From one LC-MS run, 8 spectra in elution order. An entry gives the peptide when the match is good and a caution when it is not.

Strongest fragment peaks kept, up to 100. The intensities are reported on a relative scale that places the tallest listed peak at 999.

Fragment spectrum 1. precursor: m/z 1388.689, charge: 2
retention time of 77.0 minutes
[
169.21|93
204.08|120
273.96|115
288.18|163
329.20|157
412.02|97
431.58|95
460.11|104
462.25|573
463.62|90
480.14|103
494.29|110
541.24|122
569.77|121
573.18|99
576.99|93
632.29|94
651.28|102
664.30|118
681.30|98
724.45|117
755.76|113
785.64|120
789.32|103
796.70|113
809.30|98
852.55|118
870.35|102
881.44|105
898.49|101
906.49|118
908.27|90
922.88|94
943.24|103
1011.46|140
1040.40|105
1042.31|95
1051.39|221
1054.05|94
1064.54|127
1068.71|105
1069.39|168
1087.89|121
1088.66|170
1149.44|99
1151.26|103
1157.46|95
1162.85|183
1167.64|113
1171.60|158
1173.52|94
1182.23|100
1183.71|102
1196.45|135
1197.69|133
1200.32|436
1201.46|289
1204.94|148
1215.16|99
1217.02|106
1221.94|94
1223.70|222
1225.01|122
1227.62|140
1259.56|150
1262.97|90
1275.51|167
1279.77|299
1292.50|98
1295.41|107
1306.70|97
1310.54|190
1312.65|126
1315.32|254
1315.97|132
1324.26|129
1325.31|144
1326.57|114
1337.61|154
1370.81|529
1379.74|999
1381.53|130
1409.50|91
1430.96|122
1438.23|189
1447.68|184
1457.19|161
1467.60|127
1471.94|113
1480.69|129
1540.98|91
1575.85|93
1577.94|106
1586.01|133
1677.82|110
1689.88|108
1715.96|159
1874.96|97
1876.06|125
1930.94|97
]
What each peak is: y4 at 462.25; y7 at 852.55; y9 at 1068.71; y11 at 1310.54; y13 at 1575.85; y15 at 1874.96; y21^2 at 1259.56; b3 at 329.20; b10 at 1200.32; b11 at 1337.61; y9-NH3 at 1051.39; b6-H2O at 681.30; b9-H2O at 1069.39; b12-H2O at 1447.68; b14-H2O at 1689.88; b10 isotope at 1201.46; y15 isotope at 1876.06
Top hit: EKAQELSDWIHQLESEKFDLMAK at M+1
Confidence in the match: almost certain
Taxon: Homo sapiens

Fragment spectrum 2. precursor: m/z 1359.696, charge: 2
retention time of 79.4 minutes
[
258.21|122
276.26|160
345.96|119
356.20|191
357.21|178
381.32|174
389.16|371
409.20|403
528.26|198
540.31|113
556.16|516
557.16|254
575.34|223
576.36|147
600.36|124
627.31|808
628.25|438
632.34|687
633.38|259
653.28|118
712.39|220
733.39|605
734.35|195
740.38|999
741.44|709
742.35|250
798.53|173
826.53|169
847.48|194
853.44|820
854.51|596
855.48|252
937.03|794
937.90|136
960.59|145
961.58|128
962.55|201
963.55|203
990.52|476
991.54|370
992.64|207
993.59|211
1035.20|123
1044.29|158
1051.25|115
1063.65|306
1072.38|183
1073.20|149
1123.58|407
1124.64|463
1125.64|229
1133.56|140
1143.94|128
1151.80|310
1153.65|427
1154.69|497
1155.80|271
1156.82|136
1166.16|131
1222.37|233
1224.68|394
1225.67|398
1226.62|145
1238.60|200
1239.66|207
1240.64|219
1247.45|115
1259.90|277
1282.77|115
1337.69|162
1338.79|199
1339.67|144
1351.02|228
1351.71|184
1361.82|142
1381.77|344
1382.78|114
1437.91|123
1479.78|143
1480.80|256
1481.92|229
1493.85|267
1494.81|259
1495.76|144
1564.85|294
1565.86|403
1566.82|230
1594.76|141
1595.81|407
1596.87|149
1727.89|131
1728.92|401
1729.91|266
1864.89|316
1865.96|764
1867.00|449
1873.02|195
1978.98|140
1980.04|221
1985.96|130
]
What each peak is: y2 at 276.26; y3 at 389.16; y4 at 575.34; y5 at 632.34; y6 at 733.39; y9 at 1124.64; y10 at 1239.66; y11 at 1338.79; y13 at 1494.81; y14 at 1565.86; y15 at 1728.92; y16 at 1865.96; y17 at 1978.98; y22^2 at 1259.90; b4 at 409.20; b5 at 556.16; b6 at 627.31; b7 at 740.38; b8 at 853.44; b9 at 990.52; b10 at 1153.65; b11 at 1224.68; b14 at 1479.78; b15 at 1594.76; b17 at 1873.02; b17^2 at 937.03; b18 at 1985.96; b18^2 at 993.59; y2-H2O at 258.21; a5 at 528.26; a7 at 712.39; a9 at 962.55; b5 isotope at 557.16; b6 isotope at 628.25; y5 isotope at 633.38; y6 isotope at 734.35; b9 isotope at 991.54; y11 isotope at 1339.67; y13 isotope at 1495.76; y14 isotope at 1566.82; y15 isotope at 1729.91; y16 isotope at 1867.00
Top hit: AEAHFALIHYAGVVDYN[+0.9840]ITGWLEK
Confidence in the match: highly likely
Taxon: Homo sapiens

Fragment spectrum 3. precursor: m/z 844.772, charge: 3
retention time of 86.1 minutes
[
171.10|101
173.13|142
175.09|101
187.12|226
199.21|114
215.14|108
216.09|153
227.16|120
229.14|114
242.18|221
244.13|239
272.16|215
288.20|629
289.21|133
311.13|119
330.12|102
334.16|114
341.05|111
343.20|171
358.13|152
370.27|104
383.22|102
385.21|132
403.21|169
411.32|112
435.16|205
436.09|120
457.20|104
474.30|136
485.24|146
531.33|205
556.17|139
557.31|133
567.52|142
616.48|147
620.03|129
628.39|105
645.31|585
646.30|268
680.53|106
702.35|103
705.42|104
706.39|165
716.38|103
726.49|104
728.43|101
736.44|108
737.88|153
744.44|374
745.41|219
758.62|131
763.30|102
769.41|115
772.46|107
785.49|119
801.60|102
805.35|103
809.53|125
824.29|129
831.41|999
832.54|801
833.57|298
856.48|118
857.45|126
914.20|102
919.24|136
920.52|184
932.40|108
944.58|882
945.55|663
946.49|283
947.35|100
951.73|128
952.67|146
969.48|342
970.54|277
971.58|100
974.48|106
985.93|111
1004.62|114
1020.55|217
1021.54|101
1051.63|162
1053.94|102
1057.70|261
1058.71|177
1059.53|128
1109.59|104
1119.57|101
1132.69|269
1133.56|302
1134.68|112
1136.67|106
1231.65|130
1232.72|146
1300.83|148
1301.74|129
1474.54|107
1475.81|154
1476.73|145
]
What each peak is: y1 at 175.09; y2 at 288.20; y3 at 403.21; y4 at 474.30; y5 at 531.33; y6 at 645.31; y7 at 744.44; y8 at 831.41; y9 at 944.58; y10 at 1057.70; b2 at 171.10; b3 at 242.18; b9 at 856.48; b10 at 969.48; b11 at 1132.69; b12 at 1231.65; b12^2 at 616.48; b14^2 at 702.35; b15^2 at 737.88; y3-H2O at 385.21; b8 or b16-H2O^2 at 785.49; y6 isotope at 646.30; y7 isotope at 745.41; y9 isotope at 945.55; y10 isotope at 1058.71
Top hit: GLAADQTQALYVGDAILSVNGADLR at M+1
Confidence in the match: about even
Lower-ranked matches: GLAADQTQALYVGDAILSVN[+0.9840]GADLR (less likely)

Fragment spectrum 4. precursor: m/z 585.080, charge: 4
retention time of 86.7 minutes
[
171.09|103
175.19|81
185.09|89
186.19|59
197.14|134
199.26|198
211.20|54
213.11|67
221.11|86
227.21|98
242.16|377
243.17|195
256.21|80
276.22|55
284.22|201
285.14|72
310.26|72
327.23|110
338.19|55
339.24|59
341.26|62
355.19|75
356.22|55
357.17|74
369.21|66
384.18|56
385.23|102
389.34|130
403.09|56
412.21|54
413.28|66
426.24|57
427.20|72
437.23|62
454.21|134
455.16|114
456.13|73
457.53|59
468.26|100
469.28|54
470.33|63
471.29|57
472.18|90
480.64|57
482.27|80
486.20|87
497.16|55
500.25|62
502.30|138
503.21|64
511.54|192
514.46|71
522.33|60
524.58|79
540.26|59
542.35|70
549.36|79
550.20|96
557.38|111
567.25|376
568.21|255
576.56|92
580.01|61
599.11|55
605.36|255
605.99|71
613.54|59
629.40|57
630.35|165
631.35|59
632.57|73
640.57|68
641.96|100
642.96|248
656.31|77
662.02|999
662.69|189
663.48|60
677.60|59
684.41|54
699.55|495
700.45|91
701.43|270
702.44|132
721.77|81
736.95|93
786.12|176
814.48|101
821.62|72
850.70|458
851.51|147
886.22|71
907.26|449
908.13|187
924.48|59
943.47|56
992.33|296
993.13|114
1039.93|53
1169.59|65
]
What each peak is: y1 at 175.19; y2 at 276.22; y3 at 389.34; y4 at 502.30; y5 at 630.35; y6 at 701.43; y7 at 814.48; y13^2 at 786.12; y14^2 at 850.70; y14^3 at 567.25; y15^2 at 907.26; y16^3 at 642.96; y17^2 at 992.33; y17^3 at 662.02; y18^3 at 699.55; b3 at 242.16; b4 at 355.19; b5 at 412.21; y6-NH3 at 684.41; a4 at 327.23; y12^2 or b20^3 at 721.77; y5 isotope at 631.35; y6 isotope at 702.44
Top hit: AGLLGLLEEMRD[-18.0106]DKLAQLITR
Confidence in the match: about even
Lower-ranked matches: AGLLGLLEEMRDD[-18.0106]KLAQLITR (less likely); AGLLGLLEE[-18.0106]MRDDKLAQLITR (less likely)
The site of the modification is ambiguous.
Taxon: Homo sapiens

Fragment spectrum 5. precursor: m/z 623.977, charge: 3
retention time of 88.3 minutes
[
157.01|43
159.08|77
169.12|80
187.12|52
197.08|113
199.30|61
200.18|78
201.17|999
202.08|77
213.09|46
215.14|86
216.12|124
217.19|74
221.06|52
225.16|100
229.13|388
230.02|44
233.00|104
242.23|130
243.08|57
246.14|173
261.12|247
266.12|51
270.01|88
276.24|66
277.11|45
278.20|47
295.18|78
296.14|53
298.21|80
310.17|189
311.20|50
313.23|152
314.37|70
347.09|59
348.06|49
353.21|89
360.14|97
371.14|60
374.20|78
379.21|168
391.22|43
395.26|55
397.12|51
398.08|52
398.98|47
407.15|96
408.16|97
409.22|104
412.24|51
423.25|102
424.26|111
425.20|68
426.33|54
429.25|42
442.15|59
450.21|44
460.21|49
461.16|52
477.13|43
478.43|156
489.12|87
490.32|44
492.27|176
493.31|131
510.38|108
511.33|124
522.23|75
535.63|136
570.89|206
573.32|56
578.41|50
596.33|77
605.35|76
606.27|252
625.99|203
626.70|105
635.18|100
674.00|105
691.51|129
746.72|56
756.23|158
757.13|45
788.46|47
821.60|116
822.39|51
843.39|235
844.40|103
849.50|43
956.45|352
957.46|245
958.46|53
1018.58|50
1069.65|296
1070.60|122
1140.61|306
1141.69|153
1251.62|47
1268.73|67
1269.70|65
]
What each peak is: y2 at 246.14; y4 at 522.23; y7 at 843.39; y8 at 956.45; y9 at 1069.65; y9^2 at 535.63; y10 at 1140.61; y10^2 at 570.89; y11 at 1268.73; y11^2 at 635.18; y12^2 at 691.51; y13^2 at 756.23; y14^2 at 821.60; b2 at 229.13; b3 at 360.14; b4 at 489.12; b11^2 at 606.27; y11-NH3 at 1251.62; y11-H2O^2 at 625.99; a2 at 201.17; y7 isotope at 844.40; y8 isotope at 957.46; y9 isotope at 1070.60; y10 isotope at 1141.69; y11 isotope at 1269.70
Top hit: DLMELQALID[-18.0106]SHFEAR
Confidence in the match: more likely than not
Lower-ranked matches: DLMELQALIDS[-18.0106]HFEAR (less likely)
The site of the modification is ambiguous.
Taxon: Homo sapiens

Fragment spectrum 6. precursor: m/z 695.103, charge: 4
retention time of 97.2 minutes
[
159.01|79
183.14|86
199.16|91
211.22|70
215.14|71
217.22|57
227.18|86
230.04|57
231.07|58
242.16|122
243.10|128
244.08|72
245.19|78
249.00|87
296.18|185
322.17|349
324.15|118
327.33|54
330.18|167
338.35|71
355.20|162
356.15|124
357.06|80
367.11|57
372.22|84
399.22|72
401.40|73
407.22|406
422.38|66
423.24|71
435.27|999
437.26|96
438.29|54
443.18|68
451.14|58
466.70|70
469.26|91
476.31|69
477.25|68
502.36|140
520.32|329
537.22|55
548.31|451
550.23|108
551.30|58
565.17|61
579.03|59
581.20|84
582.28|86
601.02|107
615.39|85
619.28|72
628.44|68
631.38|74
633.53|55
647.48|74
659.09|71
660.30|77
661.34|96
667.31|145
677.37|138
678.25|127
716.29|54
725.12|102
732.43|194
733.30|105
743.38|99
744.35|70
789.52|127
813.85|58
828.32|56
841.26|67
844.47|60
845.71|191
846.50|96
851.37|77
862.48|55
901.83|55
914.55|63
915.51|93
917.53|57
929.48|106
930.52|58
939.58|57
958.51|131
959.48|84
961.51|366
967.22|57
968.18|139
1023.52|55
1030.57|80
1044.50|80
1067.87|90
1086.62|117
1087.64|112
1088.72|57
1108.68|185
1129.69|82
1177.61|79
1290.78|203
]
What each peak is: y3 at 437.26; y4 at 550.23; y6 at 844.47; y7 at 915.51; y8 at 1044.50; y10^2 at 660.30; y11^2 at 725.12; y12^2 at 789.52; b2 at 242.16; b3 at 355.20; b4^2 at 243.10; b5 at 631.38; b6 at 732.43; b8 at 958.51; b9 at 1086.62; b16^2 at 967.22; b18^3 at 743.38; a3 at 327.33; y13^2 or y20^3 at 845.71; b6 isotope at 733.30; b8 isotope at 959.48
Top hit: IKIEFTPEQIEEFKEAFM[+15.9949]LFDR at M+1
Confidence in the match: highly likely
Lower-ranked matches: IKIEFTPEQ[+0.9840]IEEFKEAFM[+15.9949]LFDR (less likely)
Deamidation and a 13C precursor both add about 1 Da.
Taxon: Homo sapiens

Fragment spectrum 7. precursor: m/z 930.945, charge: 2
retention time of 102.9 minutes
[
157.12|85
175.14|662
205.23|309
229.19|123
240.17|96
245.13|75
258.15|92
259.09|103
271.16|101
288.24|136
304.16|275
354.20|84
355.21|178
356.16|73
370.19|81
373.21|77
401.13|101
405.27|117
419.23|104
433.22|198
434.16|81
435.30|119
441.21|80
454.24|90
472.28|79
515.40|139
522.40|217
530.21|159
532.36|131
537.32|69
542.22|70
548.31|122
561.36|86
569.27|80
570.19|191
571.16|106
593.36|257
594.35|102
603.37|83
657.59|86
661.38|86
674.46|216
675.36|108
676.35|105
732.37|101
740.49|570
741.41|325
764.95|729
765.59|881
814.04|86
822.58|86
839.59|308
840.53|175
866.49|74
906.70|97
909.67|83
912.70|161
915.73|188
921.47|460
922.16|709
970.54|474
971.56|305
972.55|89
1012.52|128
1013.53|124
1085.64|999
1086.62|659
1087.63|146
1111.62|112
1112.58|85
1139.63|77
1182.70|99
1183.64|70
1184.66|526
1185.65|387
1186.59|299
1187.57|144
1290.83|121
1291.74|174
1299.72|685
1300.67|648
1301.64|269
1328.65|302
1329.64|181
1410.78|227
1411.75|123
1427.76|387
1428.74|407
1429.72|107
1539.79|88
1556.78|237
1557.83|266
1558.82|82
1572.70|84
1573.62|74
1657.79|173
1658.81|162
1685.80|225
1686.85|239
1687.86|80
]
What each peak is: y1 at 175.14; y2 at 288.24; y3 at 435.30; y4 at 522.40; y5 at 593.36; y6 at 740.49; y7 at 839.59; y8 at 970.54; y9 at 1085.64; y10 at 1184.66; y11 at 1299.72; y12 at 1428.74; y13 at 1557.83; b2 at 205.23; b3 at 304.16; b4 at 433.22; y1-H2O at 157.12; y12-H2O at 1410.78; y13-H2O at 1539.79; b14-NH3 at 1556.78; a4 at 405.27; precursor-H2O^2 at 922.16; b4 isotope at 434.16; y5 isotope at 594.35; y6 isotope at 741.41; y7 isotope at 840.53; y8 isotope at 971.56; y9 isotope at 1086.62; y10 isotope at 1185.65; y11 isotope at 1300.67; y12 isotope at 1429.72; y13 isotope at 1558.82
Top hit: FGVEQ[+0.9840]DVDMVFASFIR
Confidence in the match: less likely
Lower-ranked matches: FGVEQDVDMVFASFIR at M+1 (less likely)
Deamidation and a 13C precursor both add about 1 Da.

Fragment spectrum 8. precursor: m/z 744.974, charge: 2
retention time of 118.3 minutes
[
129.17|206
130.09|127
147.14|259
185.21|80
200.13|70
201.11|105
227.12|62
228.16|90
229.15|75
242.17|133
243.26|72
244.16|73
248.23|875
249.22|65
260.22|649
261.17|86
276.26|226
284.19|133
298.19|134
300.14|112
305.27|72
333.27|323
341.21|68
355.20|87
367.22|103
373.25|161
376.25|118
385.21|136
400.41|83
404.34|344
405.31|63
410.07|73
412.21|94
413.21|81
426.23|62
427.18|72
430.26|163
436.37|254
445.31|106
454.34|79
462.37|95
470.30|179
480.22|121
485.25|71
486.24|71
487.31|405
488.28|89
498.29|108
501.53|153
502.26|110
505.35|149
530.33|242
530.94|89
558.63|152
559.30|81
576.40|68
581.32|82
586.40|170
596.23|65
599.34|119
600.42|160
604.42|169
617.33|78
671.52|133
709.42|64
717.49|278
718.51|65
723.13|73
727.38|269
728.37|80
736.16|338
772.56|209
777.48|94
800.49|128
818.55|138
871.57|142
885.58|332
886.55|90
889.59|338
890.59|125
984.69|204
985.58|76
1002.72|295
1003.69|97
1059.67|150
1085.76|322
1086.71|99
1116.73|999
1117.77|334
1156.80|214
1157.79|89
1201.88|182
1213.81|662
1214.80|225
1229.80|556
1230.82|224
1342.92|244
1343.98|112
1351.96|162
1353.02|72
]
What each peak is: y1 at 147.14; y2 at 260.22; y3 at 373.25; y4 at 430.26; y6 at 600.42; y7 at 671.52; y8 at 772.56; y9 at 885.58; b5 at 505.35; b6 at 604.42; b7 at 717.49; b8 at 818.55; b9 at 889.59; b10 at 1002.72; b11 at 1059.67; b12 at 1116.73; b13 at 1229.80; b14 at 1342.92; y1-H2O at 129.17; y2-H2O at 242.17; b2-H2O at 248.23; b3-H2O at 305.27; b6-H2O at 586.40; b8-H2O at 800.49; b9-H2O at 871.57; a6 at 576.40; y5 or b5-H2O at 487.31; y10 or b10-H2O at 984.69; precursor-H2O^2 at 736.16; b7 isotope at 718.51; y9 isotope at 886.55; b9 isotope at 890.59; b10 isotope at 1003.69; b12 isotope at 1117.77; b13 isotope at 1230.82; b14 isotope at 1343.98
Top hit: KHGT[-18.0106]VVLTALGGILK
Confidence in the match: more likely than not

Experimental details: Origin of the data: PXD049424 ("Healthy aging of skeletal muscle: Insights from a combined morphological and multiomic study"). Species of origin: Homo sapiens. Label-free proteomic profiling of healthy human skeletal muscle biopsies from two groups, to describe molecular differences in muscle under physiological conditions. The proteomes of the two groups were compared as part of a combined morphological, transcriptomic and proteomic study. Sample details: material: skeletal muscle biopsy; clinical group: healthy (no neuromuscular disorder); extract: whole tissue protein lysate, tryptic digest. The proteins underwent trypsin digestion. Setup: Orbitrap Fusion Lumos, HCD. Fragment masses are of low resolution, good to about 0.5 m/z.